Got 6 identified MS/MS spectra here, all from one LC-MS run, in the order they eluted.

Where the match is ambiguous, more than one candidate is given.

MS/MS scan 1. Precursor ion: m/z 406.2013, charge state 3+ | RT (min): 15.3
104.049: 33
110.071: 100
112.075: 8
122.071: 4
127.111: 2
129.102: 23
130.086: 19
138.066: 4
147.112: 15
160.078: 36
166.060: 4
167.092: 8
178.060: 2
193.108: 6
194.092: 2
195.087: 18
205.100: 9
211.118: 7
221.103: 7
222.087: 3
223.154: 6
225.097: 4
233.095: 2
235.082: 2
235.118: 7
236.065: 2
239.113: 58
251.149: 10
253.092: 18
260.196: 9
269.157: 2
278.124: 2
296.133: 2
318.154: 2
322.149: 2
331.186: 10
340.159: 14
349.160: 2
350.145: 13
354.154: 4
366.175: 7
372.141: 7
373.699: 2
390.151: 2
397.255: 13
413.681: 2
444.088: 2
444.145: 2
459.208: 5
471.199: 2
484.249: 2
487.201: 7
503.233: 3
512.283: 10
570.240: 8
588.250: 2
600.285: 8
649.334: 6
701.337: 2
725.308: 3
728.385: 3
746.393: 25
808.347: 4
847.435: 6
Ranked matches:
#1 MTHTPHDHLK, probability 0.99
Peaks accounted for: 147.112 (y1), 260.196 (y2), 397.255 (y3), 512.283 (y4), 649.334 (y5), 746.393 (y6), 373.699 (y6^2), 847.435 (y7), 233.095 (b2), 471.199 (b4), 129.102 (y1-H2O), 130.086 (y1-NH3), 728.385 (y6-H2O), 205.100 (a2), 322.149 (int THT-H2O), 340.159 (int THT), 350.145 (int PHD), 366.175 (int DHL), 390.151 (int HDH), 487.201 (int PHDH), 503.233 (int HDHL), 600.285 (int PHDHL), 110.071 (immonium H)

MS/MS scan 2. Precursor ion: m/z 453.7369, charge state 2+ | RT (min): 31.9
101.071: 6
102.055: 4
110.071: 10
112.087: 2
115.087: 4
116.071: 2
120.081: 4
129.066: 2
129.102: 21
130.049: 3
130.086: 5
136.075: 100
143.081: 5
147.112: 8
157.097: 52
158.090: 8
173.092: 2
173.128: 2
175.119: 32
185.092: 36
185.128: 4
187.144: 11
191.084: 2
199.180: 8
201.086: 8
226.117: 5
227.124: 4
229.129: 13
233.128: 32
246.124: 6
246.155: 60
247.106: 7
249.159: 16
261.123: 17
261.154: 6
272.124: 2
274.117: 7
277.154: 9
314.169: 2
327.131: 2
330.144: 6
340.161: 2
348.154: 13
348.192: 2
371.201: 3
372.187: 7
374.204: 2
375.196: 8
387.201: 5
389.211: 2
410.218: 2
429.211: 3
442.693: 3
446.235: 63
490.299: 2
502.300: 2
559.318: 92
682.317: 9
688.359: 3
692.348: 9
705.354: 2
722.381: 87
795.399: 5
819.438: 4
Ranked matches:
#1 SPYLAEAR, probability 0.99
Peaks accounted for: 175.119 (y1), 246.155 (y2), 375.196 (y3), 446.235 (y4), 559.318 (y5), 722.381 (y6), 819.438 (y7), 410.218 (y7^2), 185.092 (b2), 348.154 (b3), 158.090 (y1-NH3), 229.129 (y2-NH3), 429.211 (y4-NH3), 705.354 (y6-NH3), 330.144 (b3-H2O), 157.097 (a2), 173.092 (int AE-CO), 185.128 (int LA), 201.086 (int AE), 233.128 (int PY-CO), 249.159 (int YL-CO), 261.123 (int PY), 272.124 (int AEA), 277.154 (int YL), 314.169 (int LAE), 348.192 (int YLA), 374.204 (int PYL), 102.055 (immonium E), 112.087 (immonium R-NH3), 136.075 (immonium Y)

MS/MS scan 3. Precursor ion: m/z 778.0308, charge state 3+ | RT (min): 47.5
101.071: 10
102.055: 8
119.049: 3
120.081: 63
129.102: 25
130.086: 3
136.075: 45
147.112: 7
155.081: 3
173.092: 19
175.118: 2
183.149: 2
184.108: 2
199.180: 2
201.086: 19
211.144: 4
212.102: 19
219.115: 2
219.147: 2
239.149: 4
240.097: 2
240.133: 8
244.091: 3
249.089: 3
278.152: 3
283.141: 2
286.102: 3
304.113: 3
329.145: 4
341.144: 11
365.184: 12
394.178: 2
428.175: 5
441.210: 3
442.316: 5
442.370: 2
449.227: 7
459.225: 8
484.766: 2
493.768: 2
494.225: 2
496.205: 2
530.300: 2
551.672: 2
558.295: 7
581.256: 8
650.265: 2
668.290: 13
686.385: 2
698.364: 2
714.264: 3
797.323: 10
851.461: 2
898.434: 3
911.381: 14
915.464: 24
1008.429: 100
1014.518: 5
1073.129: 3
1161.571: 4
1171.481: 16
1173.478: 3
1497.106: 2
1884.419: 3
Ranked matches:
#1 AEQKPLTM(ox)VFYPNESSESMK, probability 0.99
Peaks accounted for: 147.112 (y1), 278.152 (y2), 365.184 (y3), 494.225 (y4), 581.256 (y5), 668.290 (y6), 797.323 (y7), 911.381 (y8), 1008.429 (y9), 1171.481 (y10), 201.086 (b2), 329.145 (b3), 915.464 (b8), 1014.518 (b9), 129.102 (y1-H2O), 130.086 (y1-NH3), 496.205 (y9-NH3^2), 851.461 (b8-CH4SO), 898.434 (b8-NH3), 449.227 (b8-H2O^2), 173.092 (a2), 183.149 (int PL-CO), 184.108 (int PN-CO), 211.144 (int PL), 212.102 (int PN), 244.091 (int NE), 249.089 (int TM(ox)), 286.102 (int ESS-H2O), 304.113 (int ESS), 341.144 (int PNE), 394.178 (int M(ox)VF), 428.175 (int PNES), 459.225 (int PLTM(ox)), 558.295 (int PLTM(ox)V), 101.071 (immonium Q), 102.055 (immonium E), 120.081 (immonium F), 136.075 (immonium Y)

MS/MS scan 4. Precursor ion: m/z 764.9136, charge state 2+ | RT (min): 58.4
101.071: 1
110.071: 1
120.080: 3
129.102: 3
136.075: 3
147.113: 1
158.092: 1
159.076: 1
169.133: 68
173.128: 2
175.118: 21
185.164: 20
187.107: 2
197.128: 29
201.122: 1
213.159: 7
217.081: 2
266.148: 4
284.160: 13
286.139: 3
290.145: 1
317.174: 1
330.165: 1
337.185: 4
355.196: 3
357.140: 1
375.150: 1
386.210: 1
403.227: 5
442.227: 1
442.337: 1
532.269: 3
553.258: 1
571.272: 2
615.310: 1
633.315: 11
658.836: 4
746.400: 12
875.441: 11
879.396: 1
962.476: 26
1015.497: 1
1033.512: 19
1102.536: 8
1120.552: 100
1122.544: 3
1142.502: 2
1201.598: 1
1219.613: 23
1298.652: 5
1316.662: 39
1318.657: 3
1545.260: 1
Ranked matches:
#1 IVPVSASELTELDR, probability 0.99
Peaks accounted for: 175.118 (y1), 290.145 (y2), 403.227 (y3), 532.269 (y4), 633.315 (y5), 746.400 (y6), 875.441 (y7), 962.476 (y8), 1033.512 (y9), 1120.552 (y10), 1219.613 (y11), 1316.662 (y12), 658.836 (y12^2), 213.159 (b2), 158.092 (y1-NH3), 615.310 (y5-H2O), 1015.497 (y9-H2O), 1102.536 (y10-H2O), 1201.598 (y11-H2O), 1298.652 (y12-H2O), 185.164 (a2), 159.076 (int SA), 169.133 (int VP-CO), 187.107 (int VS), 197.128 (int VP), 217.081 (int SE), 266.148 (int PVS-H2O), 284.160 (int PVS), 330.165 (int SEL), 355.196 (int PVSA), 375.150 (int SASE), 442.227 (int PVSAS), 571.272 (int PVSASE)

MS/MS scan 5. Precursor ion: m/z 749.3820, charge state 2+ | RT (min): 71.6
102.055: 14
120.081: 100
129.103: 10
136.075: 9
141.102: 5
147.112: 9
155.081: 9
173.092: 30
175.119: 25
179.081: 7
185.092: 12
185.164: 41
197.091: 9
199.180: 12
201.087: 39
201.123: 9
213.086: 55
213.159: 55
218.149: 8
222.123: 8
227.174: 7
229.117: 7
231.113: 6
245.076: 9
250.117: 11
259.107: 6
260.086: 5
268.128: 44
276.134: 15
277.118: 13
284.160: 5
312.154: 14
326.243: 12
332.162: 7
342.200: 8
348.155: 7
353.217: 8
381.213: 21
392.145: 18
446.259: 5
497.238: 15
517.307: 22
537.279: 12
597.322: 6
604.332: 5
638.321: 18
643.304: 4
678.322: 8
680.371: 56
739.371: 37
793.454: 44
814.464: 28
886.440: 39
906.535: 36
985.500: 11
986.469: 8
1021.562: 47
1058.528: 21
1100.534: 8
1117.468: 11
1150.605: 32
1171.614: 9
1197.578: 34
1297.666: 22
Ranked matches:
#1 AEFEDLLYQTIR, probability 0.99
Peaks accounted for: 175.119 (y1), 517.307 (y4), 680.371 (y5), 793.454 (y6), 906.535 (y7), 1021.562 (y8), 1150.605 (y9), 1297.666 (y10), 201.087 (b2), 348.155 (b3), 173.092 (a2), 342.200 (int DLL), 392.145 (int FED), 102.055 (immonium E), 120.081 (immonium F), 136.075 (immonium Y)
Apparently also in the isolation window: FQIM(ox)AASGDIPDVFTTYAGAR/3 at m/z 749.70, with 276.134 (b2), 537.279 (y5), 638.321 (y6), 678.322 (b6), 739.371 (y7), 886.440 (y8), 1100.534 (y10), 1197.578 (y11)

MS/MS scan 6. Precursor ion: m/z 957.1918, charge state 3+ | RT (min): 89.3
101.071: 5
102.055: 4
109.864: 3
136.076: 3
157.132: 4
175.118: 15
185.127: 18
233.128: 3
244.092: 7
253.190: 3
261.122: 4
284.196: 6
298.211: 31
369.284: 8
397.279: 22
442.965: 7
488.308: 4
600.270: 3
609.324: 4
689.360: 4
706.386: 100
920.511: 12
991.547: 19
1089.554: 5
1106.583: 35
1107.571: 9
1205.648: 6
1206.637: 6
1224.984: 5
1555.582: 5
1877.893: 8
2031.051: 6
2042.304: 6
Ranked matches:
#1 IALVLGSGLGDLANELQVDATIPYASIR, probability 0.90
Peaks accounted for: 175.118 (y1), 706.386 (y6), 920.511 (y8), 991.547 (y9), 1106.583 (y10), 1205.648 (y11), 185.127 (b2), 298.211 (b3), 397.279 (b4), 689.360 (y6-NH3), 1089.554 (y10-NH3), 157.132 (a2), 369.284 (a4), 233.128 (int PY-CO), 244.092 (int NE), 261.122 (int PY), 284.196 (int ALV), 101.071 (immonium Q), 102.055 (immonium E), 136.076 (immonium Y)

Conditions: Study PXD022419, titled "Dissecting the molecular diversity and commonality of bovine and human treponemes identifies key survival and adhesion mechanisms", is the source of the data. Recorded for this sample: material: cell pellet. Digest: trypsin. MS used: Q Exactive.